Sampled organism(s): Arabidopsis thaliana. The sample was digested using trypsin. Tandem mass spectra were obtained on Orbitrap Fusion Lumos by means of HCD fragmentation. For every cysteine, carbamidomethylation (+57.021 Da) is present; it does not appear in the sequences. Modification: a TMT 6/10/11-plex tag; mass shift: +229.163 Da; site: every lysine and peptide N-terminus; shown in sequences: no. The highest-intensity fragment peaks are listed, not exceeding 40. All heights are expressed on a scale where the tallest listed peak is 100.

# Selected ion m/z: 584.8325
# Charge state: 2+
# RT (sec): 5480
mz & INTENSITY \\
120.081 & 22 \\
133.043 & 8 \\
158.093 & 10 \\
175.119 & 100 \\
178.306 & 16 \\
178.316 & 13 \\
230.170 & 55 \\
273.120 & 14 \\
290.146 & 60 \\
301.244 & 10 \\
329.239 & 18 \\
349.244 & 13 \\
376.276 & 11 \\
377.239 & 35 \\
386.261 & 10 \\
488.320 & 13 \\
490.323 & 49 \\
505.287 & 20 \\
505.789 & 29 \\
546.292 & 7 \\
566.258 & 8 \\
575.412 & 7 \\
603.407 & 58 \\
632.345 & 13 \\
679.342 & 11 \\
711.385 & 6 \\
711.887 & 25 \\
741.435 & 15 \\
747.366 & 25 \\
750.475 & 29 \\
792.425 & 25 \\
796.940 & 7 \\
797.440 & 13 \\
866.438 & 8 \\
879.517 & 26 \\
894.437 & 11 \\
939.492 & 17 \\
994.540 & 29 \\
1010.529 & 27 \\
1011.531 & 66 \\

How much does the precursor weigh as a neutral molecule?
Computed: 1167.650 Da. Method: (m/z − 1.00728) × 2.

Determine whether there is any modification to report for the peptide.
No.

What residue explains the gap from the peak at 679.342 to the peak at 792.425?
gap=113.083; residue=leucine or isoleucine (L/I); residue mass=113.084

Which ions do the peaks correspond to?
175.119 [y1+], 290.146 [y2+], 566.258 [y4+], 679.342 [y5+], 792.425 [y6+], 377.239 [b1+], 490.323 [b2+], 603.407 [b3+], 750.475 [b4+], 879.517 [b5+], 994.540 [b6+], 158.093 [y1-NH3+], 273.120 [y2-NH3+], 349.244 [a1+], 575.412 [a3+], 120.081 [immonium F], 230.170 [whole tag]

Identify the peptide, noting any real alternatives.
FLIFEDR (prob. 0.99)

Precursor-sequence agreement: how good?
The m/z calculates to 584.8318, so the error is +1.2 ppm.